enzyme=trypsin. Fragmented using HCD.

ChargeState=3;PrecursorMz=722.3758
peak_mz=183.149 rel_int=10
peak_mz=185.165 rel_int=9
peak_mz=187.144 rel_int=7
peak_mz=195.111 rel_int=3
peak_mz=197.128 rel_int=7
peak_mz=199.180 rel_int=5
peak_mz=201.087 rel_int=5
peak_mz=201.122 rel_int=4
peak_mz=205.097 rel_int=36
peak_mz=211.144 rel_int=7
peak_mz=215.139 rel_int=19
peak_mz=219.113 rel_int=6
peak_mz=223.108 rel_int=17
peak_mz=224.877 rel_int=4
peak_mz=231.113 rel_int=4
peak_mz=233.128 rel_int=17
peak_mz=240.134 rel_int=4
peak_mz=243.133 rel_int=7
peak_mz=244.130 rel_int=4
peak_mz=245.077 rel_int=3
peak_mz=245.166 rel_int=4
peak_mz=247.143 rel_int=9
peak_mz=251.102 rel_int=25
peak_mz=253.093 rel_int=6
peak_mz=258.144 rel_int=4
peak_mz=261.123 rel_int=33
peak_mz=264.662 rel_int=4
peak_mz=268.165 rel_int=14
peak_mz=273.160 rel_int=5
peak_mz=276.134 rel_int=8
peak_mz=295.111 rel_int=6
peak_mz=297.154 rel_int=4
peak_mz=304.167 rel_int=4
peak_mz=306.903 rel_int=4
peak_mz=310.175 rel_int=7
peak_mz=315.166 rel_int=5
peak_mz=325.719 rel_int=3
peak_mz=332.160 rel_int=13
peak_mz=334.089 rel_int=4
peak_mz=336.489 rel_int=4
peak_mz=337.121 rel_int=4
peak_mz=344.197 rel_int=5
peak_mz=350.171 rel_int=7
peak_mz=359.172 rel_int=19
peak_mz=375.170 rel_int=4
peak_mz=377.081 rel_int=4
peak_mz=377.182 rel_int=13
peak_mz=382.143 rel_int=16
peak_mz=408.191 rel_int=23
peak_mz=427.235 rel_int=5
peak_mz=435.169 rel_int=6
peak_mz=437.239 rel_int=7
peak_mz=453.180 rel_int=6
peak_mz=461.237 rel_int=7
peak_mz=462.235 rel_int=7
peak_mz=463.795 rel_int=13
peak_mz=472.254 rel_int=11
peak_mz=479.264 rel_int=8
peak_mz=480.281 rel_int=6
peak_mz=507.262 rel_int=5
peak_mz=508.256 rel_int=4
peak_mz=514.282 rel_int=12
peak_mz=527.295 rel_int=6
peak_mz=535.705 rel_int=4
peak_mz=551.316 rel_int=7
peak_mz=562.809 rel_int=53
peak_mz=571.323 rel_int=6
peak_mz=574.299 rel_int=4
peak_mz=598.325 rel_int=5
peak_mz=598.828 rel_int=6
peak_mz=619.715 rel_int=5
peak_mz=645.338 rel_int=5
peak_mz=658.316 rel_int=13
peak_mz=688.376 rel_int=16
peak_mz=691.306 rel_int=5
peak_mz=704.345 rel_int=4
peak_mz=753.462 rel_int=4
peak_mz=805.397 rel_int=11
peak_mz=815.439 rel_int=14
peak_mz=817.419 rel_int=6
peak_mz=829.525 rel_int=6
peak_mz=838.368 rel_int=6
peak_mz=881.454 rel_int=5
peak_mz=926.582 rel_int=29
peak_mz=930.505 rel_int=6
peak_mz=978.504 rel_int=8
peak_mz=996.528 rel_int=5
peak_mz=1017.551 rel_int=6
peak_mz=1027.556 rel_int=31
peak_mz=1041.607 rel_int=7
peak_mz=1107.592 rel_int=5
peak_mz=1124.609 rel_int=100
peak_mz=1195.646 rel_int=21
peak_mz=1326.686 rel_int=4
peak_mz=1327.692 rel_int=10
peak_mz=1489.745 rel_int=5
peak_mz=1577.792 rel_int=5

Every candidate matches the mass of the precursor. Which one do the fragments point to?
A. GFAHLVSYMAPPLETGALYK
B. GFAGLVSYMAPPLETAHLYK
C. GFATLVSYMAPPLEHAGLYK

C, namely GFATLVSYMAPPLEHAGLYK. Series b and y, matched ions: 4 for A, 3 for B and 17 for C.

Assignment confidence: very strong, 99%
Peak assignments: 205.097 [b2+]; 276.134 [b3+]; 310.175 [y2+]; 332.160 [int(VSY-H2O)]; 350.171 [int(VSY)]; 359.172 [b4-H2O+]; 377.182 [b4+]; 382.143 [int(SYM)]; 437.239 [int(PPLE)]; 453.180 [int(SYMA)]; 472.254 [b5-H2O+]; 480.281 [y4+]; 514.282 [y9++]; 551.316 [y5+]; 562.809 [y10++]; 571.323 [b6-H2O+]; 574.299 [int(PPLEH)]; 598.325 [y11++]; 598.828 [y11++ isotope]; 645.338 [int(PPLEHA)]; 688.376 [y6+]; 817.419 [y7+]; 930.505 [y8+]; 1027.556 [y9+]; 1107.592 [y10-NH3+]; 1124.609 [y10+]; 1195.646 [y11+]; 1326.686 [y12+]; 1489.745 [y13+]